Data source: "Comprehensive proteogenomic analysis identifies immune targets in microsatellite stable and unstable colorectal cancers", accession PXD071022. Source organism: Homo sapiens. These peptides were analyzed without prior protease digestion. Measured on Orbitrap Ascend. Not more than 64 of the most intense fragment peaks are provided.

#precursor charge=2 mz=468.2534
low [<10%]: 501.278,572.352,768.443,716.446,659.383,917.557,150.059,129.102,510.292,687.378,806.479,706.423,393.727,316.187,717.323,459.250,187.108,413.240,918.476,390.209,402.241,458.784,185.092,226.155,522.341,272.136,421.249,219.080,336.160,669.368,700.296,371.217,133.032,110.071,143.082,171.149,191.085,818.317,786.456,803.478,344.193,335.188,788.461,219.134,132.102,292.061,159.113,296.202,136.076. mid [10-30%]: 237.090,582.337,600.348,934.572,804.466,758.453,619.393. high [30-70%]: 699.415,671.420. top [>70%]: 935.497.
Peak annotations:
ion	m/z
y1	150.059
y2	237.090
y3	336.160
b2	272.136
b4	501.278
b5	600.348
b6	699.415
b7	786.456
b7(2+)	393.727
y2-H2O	219.080
b5-H2O	582.337
b7-H2O	768.443
a5	572.352
a6	671.420
a7	758.453
precursor-H2O(2+)	459.250
precursor	935.497
Match: RDTKVVSM
Estimated confidence: firm
Modifications: none
Elemental formula: C38H70N12O13S
Precursor mass error: +1.8 ppm
Matched intensity: 69%
Bonds covered: 5 of 7
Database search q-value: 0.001
Organism: Homo sapiens
Precursor neutral mass: 934.492 Da
Probably mixed in: KPKAPPPSL (2+), giving y1 132.102, y2 219.134, b2 226.155, y3 316.187, y4 413.240, y5 510.292, b5 522.341, b6 619.393, b7 716.446, b8 803.478, y8 806.479